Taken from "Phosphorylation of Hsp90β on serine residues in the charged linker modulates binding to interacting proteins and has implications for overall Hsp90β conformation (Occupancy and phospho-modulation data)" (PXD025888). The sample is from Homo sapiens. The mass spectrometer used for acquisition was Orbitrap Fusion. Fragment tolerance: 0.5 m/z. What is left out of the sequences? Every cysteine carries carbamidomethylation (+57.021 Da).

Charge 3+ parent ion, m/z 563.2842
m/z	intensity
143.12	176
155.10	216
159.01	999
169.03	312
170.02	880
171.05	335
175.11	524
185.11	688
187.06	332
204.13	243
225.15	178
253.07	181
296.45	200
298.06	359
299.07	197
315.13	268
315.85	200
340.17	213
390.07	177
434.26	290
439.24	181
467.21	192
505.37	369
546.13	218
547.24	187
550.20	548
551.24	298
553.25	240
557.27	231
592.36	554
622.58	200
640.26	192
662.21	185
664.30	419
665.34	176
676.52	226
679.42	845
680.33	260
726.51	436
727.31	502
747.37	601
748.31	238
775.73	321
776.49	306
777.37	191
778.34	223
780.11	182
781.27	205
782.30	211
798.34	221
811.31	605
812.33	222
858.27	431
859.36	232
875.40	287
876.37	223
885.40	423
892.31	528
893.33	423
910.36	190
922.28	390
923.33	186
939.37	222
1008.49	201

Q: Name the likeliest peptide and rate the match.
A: EGEQHVDDVSSALK[Label:13C(6)15N(2)]R[Label:13C(6)15N(4)]
Reliability: near certain
Runners-up: none found

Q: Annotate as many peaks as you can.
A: 159.01 is a2, 169.03 is b2-H2O, 185.11 is y1, 187.06 is b2, 298.06 is b3-H2O, 340.17 is y6++, 434.26 is y3, 505.37 is y4, 553.25 is a5, 557.27 is precursor-H2O+++, 592.36 is y5, 679.42 is y6, 778.34 is y7 or b7-NH3, 780.11 is y14++, 910.36 is b8, 1008.49 is y9

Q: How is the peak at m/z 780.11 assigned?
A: The identity of the m/z 780.11 peak is y14++: the last 14 residues (GEQHVDDVSSALKR), charge 2+.